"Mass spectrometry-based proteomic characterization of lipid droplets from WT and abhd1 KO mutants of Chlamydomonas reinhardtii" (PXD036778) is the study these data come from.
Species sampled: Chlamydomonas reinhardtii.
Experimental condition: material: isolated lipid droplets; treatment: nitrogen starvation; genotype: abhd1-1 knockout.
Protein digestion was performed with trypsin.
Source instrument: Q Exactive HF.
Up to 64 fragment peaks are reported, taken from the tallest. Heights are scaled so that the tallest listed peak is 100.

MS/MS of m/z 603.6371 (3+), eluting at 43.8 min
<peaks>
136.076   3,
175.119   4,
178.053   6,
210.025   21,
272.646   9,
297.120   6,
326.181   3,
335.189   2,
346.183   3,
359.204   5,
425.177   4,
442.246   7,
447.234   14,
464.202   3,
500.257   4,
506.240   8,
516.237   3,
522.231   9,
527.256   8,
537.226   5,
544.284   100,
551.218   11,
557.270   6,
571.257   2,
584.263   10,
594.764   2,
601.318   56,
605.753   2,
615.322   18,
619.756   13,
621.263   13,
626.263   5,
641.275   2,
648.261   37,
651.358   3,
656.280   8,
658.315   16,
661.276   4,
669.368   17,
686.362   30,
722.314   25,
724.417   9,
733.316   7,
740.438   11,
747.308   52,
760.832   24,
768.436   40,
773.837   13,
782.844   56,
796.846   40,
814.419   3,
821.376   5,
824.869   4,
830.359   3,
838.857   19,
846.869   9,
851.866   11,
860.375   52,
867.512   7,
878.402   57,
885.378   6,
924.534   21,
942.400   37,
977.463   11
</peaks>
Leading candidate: TPNRVTVVGYTDM(+15.99)PSR
Match probability: 99%
Calculated mass: 1807.8887 Da | Protein's organism: Chlamydomonas reinhardtii | Precursor neutral mass: 1807.889 Da | Stretches of unproven order: T1-T6, P14-S15
Ions assigned: 878.402 -> y8-CH4SO; 768.436 -> b7; 942.400 -> y8; 722.314 -> y6; 924.534 -> b9; 669.368 -> b6; 658.315 -> y6-CH4SO; 621.263 -> y5; 740.438 -> a7; 506.240 -> y4; 867.512 -> b8; 885.378 -> y7; 557.270 -> y5-CH4SO; 359.204 -> y3; 821.376 -> y7-CH4SO; 175.119 -> y1; 136.076 -> imm Y; 651.358 -> b6-H2O; 326.181 -> b6-H2O^2+; 335.189 -> b6^2+